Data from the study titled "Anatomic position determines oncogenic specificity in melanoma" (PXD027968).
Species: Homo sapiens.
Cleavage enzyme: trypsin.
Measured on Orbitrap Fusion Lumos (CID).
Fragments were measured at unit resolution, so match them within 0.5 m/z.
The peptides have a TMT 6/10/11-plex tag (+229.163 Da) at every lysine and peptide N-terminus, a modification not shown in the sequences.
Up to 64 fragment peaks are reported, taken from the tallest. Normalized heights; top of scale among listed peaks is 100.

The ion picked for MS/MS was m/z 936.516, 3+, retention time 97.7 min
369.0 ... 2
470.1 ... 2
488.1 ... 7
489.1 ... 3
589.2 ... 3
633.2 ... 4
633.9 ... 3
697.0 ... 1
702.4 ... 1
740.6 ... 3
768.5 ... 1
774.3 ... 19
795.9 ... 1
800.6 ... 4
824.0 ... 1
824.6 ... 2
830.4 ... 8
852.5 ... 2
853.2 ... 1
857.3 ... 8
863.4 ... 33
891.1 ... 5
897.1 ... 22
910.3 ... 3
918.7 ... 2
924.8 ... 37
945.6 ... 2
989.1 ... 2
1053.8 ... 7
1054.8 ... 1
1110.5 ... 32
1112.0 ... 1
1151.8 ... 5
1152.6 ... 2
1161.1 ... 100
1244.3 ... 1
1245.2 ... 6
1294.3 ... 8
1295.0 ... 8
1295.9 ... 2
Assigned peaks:
  488.1 y5
  589.2 y6
  633.2 b7++
  852.5 b11++
  910.3 b12++
  989.1 b14++
  1053.8 b15++
  1110.5 b16++
  1161.1 b17++
  1294.3 b20++
  489.1 y5 iso1
Peptide call: TFTVTEKPEVIDASELTPAVTT
Confidence: 0.90
PTMs: only the fixed ones; Elemental formula: C120[13C]8H209N25[15N]2O42; Theoretical neutral mass: 2806.5258 Da; Intensity explained: 48%; Bond coverage: 8 of 21; Protein: Immunoglobulin G-binding protein G (spg, P06654); Residues: 277-298; Organism: Streptococcus sp.; Termini: one end was not made by the enzyme